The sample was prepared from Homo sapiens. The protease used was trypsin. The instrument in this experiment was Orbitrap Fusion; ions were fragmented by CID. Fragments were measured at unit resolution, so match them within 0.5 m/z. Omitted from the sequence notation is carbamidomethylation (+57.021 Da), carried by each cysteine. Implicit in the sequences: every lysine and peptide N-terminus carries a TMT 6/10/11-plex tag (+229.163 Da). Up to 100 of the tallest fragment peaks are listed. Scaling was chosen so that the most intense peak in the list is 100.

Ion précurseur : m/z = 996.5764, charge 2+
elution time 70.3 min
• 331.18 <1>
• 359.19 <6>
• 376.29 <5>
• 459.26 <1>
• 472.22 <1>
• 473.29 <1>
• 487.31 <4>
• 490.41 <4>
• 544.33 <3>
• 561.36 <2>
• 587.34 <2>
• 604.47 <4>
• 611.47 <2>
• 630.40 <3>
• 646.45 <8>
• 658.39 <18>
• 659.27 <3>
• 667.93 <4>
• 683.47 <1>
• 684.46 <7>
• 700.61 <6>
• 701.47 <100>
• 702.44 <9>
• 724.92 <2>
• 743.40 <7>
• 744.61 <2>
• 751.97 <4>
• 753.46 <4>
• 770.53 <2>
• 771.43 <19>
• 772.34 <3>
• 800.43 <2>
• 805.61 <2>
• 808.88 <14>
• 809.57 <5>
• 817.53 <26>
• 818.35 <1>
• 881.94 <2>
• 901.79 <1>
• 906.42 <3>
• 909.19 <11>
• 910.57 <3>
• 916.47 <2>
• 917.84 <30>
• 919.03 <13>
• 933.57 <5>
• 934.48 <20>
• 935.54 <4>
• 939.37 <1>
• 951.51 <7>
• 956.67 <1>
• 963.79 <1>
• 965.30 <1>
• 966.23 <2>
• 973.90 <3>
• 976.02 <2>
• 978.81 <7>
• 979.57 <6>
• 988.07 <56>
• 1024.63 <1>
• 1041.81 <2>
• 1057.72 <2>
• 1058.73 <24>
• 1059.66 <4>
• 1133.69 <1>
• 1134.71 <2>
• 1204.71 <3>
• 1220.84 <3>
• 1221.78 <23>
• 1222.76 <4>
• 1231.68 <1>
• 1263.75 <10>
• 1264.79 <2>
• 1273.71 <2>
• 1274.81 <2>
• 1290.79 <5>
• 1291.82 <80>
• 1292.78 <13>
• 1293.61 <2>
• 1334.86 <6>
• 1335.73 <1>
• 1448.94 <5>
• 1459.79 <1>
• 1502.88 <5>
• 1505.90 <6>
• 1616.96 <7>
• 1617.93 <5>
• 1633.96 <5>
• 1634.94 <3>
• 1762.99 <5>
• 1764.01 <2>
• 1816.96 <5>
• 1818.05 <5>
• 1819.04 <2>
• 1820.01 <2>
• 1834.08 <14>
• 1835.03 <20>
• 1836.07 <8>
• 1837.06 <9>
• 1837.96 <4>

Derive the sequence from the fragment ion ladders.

The precursor is at m/z 996.5764, its charge is 2+, and its neutral mass is 1991.138 Da.

y fragments, read from the C-terminus, starting with one water and one proton (19.018):
y1 376.29: +357.27 = K(+229.16)
y2 490.41: +114.12 = N
y3 604.47: +114.06 = N
y4 701.47: +97.00 = P
y5 1058.73: +357.26 = K(+229.16)
y6 1221.78: +163.05 = Y
y7 1334.86: +113.08 = L/I
y8 1448.94: +114.08 = N
y9 1505.90: +56.96 = G
y10 1633.96: +128.06 = Q
What is left from the last y ion to MH+: 358.19 = E with the terminal +229.16

b series, N-terminal residue first, counted from a proton (1.007):
b1 359.19: +358.18 = E with the terminal +229.16
b2 487.31: +128.12 = Q
b3 544.33: +57.02 = G
b4 658.39: +114.06 = N
b5 771.43: +113.04 = L/I
b6 934.48: +163.05 = Y
b7 1291.82: +357.34 = K(+229.16)
b9 1502.88: +211.06 = perhaps N + P (order unknown)
Gap between the last b ion and the whole peptide (MH+, less water): 471.25 = perhaps K(+229.16) + N (order unknown)

The matching peptide is EQGNIYKPNNK; 1991.141 Da is its calculated mass. The steps do not tell L from I, so the letters chosen there are not shown by the ladders.

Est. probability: 99%
Assignments: 376.29 -> y_1, 490.41 -> y_2, 604.47 -> y_3, 701.47 -> y_4, 1058.73 -> y_5, 1221.78 -> y_6, 611.47 -> y_6++, 1334.86 -> y_7, 667.93 -> y_7++, 1448.94 -> y_8, 1505.90 -> y_9, 1633.96 -> y_10, 817.53 -> y_10++, 359.19 -> b_1, 487.31 -> b_2, 544.33 -> b_3, 658.39 -> b_4, 771.43 -> b_5, 934.48 -> b_6, 1291.82 -> b_7, 1502.88 -> b_9, 683.47 -> y_4-H2O, 684.46 -> y_4-NH3, 1204.71 -> y_6-NH3, 916.47 -> b_6-H2O, 1274.81 -> b_7-NH3, 630.40 -> a_4, 1263.75 -> a_7, 659.27 -> b_4 13C, 702.44 -> y_4 13C, 772.34 -> b_5 13C, 935.54 -> b_6 13C, 1059.66 -> y_5 13C, 1222.76 -> y_6 13C, 1292.78 -> b_7 13C, 1335.73 -> y_7 13C, 1634.94 -> y_10 13C